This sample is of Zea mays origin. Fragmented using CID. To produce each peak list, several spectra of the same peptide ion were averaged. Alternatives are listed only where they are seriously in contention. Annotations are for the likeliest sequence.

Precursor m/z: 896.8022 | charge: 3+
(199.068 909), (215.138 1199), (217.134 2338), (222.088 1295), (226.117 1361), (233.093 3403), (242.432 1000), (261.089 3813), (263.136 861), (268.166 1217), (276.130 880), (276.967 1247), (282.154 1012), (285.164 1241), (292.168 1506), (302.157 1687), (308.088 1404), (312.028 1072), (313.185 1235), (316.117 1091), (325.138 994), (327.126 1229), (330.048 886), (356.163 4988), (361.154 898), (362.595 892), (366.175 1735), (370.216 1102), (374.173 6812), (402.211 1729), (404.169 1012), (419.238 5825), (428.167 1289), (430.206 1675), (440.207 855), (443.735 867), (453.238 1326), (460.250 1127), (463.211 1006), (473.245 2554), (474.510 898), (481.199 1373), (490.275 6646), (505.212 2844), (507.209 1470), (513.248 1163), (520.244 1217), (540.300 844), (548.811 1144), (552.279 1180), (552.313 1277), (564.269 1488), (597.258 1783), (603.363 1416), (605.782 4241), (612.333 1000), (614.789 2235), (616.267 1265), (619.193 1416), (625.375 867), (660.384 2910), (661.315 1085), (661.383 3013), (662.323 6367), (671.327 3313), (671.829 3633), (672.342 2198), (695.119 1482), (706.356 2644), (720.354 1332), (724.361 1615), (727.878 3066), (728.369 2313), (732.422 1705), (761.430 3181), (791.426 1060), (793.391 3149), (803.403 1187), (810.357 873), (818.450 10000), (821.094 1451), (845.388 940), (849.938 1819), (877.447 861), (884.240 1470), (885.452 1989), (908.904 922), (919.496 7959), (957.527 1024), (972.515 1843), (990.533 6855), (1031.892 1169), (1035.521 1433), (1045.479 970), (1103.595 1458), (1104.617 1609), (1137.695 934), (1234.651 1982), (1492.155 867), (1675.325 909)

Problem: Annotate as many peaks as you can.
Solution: y8 (818.45), y9 (919.50), y10 (990.53), b3 (374.17), y4 (490.28), b12-H2O^2 (662.32), y3 (419.24), b3-H2O (356.16), b11-H2O^2 (605.78), b2 (261.09), b12^2 iso1 (671.83), a2 (233.09), b12^2 (671.33), y7 (761.43), b14^2 (793.39), b13^2 (727.88), y6 (660.38), b4 (505.21), y4-NH3 (473.25), b13^2 iso1 (728.37), b11^2 (614.79), b12^2 iso2 (672.34), b16^2 (885.45), y12 (1234.65), y10-H2O (972.52), b15^2 (849.94), y3-NH3 (402.21), b10^2 (564.27), y5 (603.36), y11^2 (552.31), int DPN (327.13), int TI (215.14), int PKDPN (552.28), y9^2 (460.25), b8-NH3^2 (463.21), b7 (845.39)

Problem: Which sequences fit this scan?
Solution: {"EMLMPKDPNATIIMLATGTGIAPFR": "99%"}

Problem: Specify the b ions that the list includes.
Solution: b2, b3, b4, b7, b10, b11, b12, b13, b14, b15 and b16.

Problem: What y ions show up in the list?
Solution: y3, y4, y5, y6, y7, y8, y9, y10, y11 and y12.

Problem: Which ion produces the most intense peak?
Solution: The peak at m/z 818.450 is assigned to y8, which represents the last 8 residues (GTGIAPFR), charge 1+.

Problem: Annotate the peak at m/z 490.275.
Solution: Assignment for m/z 490.275: y4, i.e. the last 4 residues (APFR), charge 1+.